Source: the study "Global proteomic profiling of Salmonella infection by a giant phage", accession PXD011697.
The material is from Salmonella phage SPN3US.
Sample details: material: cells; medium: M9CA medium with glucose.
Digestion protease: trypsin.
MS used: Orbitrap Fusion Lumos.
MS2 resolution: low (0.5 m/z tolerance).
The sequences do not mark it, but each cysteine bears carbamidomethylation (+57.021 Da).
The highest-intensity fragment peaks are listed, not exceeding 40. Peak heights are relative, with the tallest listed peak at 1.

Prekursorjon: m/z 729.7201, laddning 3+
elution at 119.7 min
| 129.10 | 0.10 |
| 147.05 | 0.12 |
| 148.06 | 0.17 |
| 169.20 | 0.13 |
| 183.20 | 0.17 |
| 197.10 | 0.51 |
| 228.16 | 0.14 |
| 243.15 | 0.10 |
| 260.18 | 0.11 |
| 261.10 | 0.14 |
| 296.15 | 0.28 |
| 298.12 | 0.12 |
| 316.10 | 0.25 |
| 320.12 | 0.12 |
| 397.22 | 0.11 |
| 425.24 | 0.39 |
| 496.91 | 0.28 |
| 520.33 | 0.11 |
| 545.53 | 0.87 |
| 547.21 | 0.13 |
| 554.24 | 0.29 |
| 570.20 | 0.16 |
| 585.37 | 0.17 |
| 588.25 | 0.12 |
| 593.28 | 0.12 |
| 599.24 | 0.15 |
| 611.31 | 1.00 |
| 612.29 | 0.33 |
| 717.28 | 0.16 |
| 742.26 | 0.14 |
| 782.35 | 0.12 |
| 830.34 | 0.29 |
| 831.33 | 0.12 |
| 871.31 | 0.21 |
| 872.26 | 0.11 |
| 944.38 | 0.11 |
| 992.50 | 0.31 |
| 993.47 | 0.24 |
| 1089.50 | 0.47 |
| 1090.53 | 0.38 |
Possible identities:
1. [+26.0157]-LGVEEGMELNPPIFDLFLK, 90%
Monoisotopic mass: 2186.1333 Da
Precursor mass error: +2.3 ppm
Explained intensity: 72%
Bond coverage: 13 of 18
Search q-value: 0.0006
Peak assignments:
- b6, 611.31
- y9++, 545.53
- b2, 197.10
- y9, 1089.50
- b4, 425.24
- y9 isotope, 1090.53
- b6 isotope, 612.29
- y8, 992.50
- b5, 554.24
- b3, 296.15
- y8++, 496.91
- y8 isotope, 993.47
- b8, 871.31
- b7, 742.26
- y1, 147.05
- y6, 782.35
- b6-H2O or y10-H2O++, 593.28
- y4, 520.33
- y2, 260.18
- a4, 397.22
- b8 isotope, 872.26
- y2-NH3, 243.15
- y1-H2O, 129.10